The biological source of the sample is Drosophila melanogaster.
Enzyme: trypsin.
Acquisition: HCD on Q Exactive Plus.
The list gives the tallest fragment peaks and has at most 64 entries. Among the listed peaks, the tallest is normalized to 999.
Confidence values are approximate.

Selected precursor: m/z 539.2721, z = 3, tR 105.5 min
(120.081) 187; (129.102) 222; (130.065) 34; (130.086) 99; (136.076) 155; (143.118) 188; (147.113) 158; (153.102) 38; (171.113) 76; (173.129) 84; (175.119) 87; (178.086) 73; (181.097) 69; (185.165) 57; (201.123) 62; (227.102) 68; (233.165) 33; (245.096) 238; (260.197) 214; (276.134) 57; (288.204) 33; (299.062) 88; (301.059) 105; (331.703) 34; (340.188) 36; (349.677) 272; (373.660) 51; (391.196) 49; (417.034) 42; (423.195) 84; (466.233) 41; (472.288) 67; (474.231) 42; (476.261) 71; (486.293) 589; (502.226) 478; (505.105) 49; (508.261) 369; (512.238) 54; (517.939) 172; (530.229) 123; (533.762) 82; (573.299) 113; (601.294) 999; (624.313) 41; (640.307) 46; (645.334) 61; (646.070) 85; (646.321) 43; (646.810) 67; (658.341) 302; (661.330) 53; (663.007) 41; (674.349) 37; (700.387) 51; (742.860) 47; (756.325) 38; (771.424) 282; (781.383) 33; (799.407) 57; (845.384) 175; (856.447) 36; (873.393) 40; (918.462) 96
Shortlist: {"TRDEVPM[Oxidation]LGDPELK": "99%"}
Chemical formula: C68H114N18O25S
Share of listed intensity explained: 70%
Backbone bonds with an ion: 8 of 13
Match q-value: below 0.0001
Source protein: Bifunctional glutamate/proline--tRNA ligase (GluProRS, P28668)
Organism: Drosophila melanogaster
Observed mass: 1614.794 Da
Assignments:
(120.081) 187 (?); (129.102) 222 (y1-H2O); (130.065) 34 (?); (130.086) 99 (y1-NH3); (136.076) 155 (?); (143.118) 188 (int LG-CO); (147.113) 158 (y1); (153.102) 38 (?); (171.113) 76 (int LG); (173.129) 84 (?); (175.119) 87 (?); (178.086) 73 (?); (181.097) 69 (?); (185.165) 57 (?); (201.123) 62 (?); (227.102) 68 (int PE); (233.165) 33 (?); (245.096) 238 (int PM[Oxidation]); (260.197) 214 (y2); (276.134) 57 (?); (288.204) 33 (?); (299.062) 88 (?); (301.059) 105 (?); (331.703) 34 (?); (340.188) 36 (int PEL); (349.677) 272 (b6++); (373.660) 51 (?); (391.196) 49 (?); (417.034) 42 (?); (423.195) 84 (b7++); (466.233) 41 (?); (472.288) 67 (?); (474.231) 42 (a4); (476.261) 71 (y9-CH4SO++); (486.293) 589 (y4); (502.226) 478 (b4); (505.105) 49 (?); (508.261) 369 (y9++); (512.238) 54 (?); (517.939) 172 (parent-CH4SO+++); (530.229) 123 (int PM[Oxidation]LGD); (533.762) 82 (?); (573.299) 113 (a5); (601.294) 999 (b5); (624.313) 41 (?); (640.307) 46 (?); (645.334) 61 (?); (646.070) 85 (?); (646.321) 43 (?); (646.810) 67 (?); (658.341) 302 (y6); (661.330) 53 (?); (663.007) 41 (?); (674.349) 37 (?); (700.387) 51 (?); (742.860) 47 (?); (756.325) 38 (?); (771.424) 282 (y7); (781.383) 33 (b7-CH4SO); (799.407) 57 (?); (845.384) 175 (b7); (856.447) 36 (?); (873.393) 40 (?); (918.462) 96 (y8)